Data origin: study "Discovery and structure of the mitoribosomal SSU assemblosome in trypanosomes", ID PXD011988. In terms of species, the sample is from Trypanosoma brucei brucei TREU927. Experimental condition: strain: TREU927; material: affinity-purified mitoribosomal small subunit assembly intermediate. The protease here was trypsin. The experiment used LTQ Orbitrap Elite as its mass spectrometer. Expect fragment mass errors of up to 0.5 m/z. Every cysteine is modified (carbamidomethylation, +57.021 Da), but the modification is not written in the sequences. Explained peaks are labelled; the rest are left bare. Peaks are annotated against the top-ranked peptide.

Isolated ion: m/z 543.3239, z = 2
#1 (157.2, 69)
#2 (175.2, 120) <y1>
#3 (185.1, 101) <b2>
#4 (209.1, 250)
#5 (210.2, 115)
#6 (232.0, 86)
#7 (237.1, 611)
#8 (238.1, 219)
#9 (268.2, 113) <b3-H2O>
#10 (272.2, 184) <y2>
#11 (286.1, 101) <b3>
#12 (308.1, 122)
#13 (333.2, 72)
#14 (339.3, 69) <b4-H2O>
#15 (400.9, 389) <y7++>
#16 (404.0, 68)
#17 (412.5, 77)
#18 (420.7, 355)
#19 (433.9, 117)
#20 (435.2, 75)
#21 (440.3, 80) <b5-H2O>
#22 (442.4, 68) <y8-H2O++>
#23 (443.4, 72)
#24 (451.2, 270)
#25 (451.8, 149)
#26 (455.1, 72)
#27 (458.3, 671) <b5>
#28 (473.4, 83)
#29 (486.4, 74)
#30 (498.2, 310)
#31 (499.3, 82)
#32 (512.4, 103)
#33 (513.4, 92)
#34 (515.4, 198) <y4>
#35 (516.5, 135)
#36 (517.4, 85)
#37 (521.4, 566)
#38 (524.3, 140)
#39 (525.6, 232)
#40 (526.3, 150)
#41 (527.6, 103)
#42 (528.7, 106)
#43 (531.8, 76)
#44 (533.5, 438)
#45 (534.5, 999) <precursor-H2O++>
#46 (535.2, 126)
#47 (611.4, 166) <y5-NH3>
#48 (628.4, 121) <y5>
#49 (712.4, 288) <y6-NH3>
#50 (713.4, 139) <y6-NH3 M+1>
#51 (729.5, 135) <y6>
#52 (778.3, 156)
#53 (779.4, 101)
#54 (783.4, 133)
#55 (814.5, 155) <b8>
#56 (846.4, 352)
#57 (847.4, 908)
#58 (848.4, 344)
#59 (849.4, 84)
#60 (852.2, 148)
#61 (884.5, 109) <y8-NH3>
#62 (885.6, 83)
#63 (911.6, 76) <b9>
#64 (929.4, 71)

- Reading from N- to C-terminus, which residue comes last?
  R (arginine).

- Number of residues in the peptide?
  It has 10 residues.

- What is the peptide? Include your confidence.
  ALTATISRPR, 99%